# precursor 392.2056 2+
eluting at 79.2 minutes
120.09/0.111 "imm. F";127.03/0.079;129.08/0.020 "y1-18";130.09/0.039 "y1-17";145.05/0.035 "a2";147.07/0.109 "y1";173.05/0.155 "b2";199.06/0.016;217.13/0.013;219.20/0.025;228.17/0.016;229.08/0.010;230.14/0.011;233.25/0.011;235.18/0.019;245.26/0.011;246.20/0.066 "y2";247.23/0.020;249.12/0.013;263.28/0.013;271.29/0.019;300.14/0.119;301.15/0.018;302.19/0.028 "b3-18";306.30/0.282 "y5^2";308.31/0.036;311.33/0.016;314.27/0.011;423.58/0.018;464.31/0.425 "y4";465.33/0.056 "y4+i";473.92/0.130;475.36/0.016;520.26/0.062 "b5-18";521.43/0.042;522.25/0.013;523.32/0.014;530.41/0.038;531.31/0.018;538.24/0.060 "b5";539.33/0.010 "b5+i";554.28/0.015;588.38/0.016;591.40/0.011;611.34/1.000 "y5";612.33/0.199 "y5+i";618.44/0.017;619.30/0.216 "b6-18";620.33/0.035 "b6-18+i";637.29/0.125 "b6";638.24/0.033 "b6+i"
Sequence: GDFAFVK
Confidence: 95%
Modified residues: none; Chemical formula: C38H54N8O10; Calculated mass: 782.3963 Da; Error: +0.5 ppm; Matched intensity: 79%; Backbone bonds with an ion: 4 of 6; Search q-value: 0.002; Neutral mass: 782.397 Da

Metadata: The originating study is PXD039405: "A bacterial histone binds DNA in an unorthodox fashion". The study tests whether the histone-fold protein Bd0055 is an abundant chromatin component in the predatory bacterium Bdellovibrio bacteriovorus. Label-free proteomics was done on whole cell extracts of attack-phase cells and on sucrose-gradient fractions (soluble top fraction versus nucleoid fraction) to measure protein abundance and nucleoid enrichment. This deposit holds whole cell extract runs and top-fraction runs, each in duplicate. Enzyme used for proteolysis: trypsin. MS2 fragmentation method: CID. Fragment m/z values are accurate only to about 0.5.